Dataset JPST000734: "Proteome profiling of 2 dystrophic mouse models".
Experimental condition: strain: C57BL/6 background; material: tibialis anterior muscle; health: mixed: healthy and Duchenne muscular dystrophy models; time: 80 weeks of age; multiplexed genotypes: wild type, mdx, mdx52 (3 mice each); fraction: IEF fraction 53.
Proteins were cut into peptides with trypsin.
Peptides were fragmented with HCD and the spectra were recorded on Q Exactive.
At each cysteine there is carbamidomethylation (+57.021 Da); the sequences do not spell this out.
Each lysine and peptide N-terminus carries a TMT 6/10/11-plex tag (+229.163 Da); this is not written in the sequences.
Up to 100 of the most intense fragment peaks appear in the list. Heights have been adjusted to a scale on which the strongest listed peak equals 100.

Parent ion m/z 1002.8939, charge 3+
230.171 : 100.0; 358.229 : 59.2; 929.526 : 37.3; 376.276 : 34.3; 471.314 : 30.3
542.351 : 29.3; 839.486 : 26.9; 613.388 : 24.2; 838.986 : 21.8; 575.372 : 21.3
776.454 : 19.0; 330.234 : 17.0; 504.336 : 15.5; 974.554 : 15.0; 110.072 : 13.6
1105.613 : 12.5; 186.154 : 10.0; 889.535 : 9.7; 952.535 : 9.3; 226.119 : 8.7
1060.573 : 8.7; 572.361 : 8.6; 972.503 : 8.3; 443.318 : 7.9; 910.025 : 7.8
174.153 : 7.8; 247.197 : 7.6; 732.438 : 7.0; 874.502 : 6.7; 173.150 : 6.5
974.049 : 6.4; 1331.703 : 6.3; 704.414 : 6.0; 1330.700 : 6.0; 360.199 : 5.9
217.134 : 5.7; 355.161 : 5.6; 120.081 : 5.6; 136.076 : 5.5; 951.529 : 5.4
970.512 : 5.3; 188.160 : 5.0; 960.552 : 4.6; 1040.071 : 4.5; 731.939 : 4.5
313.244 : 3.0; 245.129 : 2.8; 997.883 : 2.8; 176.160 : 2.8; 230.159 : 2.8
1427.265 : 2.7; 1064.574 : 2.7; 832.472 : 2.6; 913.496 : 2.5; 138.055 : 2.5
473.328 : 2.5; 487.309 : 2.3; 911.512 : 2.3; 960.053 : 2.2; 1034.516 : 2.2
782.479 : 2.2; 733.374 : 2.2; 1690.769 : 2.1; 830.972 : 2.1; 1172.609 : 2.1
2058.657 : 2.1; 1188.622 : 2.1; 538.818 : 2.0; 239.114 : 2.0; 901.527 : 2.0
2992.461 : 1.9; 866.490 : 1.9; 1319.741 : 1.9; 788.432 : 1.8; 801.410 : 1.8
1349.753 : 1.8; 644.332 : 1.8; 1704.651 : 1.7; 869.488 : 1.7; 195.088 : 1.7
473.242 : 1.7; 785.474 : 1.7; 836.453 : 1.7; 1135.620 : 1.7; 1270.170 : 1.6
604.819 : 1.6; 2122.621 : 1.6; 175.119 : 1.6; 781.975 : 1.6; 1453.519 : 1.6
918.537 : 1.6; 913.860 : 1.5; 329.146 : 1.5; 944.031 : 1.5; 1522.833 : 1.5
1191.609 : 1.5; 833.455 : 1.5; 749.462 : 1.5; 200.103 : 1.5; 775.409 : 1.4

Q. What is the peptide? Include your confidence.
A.
1) QLAAYITDKVDAAQMPQEAQK (0.99)

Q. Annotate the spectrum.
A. 136.076 immonium Y; 200.103 internal-AQ; 226.119 internal-PQ; 230.171 tag ion; 329.146 internal-QEA; 330.234 a(1); 355.161 internal-PQE; 358.229 b(1); 376.276 y(1); 443.318 a(2); 471.314 b(2); 487.309 y(2)-NH3; 504.336 y(2); 542.351 b(3); 572.361 internal-DKV; 575.372 y(3); 613.388 b(4); 704.414 y(4); 731.939 b(9)^2; 732.438 b(9)^2+i; 776.454 b(5); 832.472 y(5); 838.986 b(11)^2; 839.486 b(11)^2+i; 874.502 b(12)^2; 889.535 b(6); 910.025 b(13)^2; 911.512 y(6)-H2O; 929.526 y(6); 951.529 y(13)^2; 974.049 b(14)^2; 1060.573 y(7); 1105.613 b(8); 1188.622 y(8); 1330.700 y(10); 1331.703 y(10)+i

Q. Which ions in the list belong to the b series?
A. b1, b2, b3, b4, b5, b6, b8, b9, b11, b12, b13 and b14.

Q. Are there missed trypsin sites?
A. Cleavage did not occur after K9; the total is 1.

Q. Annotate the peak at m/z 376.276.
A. At m/z 376.276: y(1), corresponding to the last residue (K), charge 1+.

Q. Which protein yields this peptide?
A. Dystrophin (Dmd, P11531), residues 1394 to 1414.